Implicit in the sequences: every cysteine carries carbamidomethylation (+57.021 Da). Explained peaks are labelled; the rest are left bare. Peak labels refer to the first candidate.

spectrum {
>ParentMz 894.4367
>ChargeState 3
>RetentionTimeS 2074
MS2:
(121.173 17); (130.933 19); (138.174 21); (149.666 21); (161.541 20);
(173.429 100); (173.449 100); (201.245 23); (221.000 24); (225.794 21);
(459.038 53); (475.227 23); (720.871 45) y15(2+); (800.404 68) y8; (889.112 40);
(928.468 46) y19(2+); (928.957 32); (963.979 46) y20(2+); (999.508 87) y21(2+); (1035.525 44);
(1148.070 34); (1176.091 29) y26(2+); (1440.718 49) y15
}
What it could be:
1. ENSGPGAAAAAESKPAAGESKPTGGQQGR: 0.60
2. none of these: 0.40

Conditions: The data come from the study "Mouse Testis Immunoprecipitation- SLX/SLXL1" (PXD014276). Species: Mus musculus. Experimental condition: material: testis lysate; treatment: SLX/SLXL1 antibody immunoprecipitation. The digest was prepared with trypsin. Fragmentation | HCD.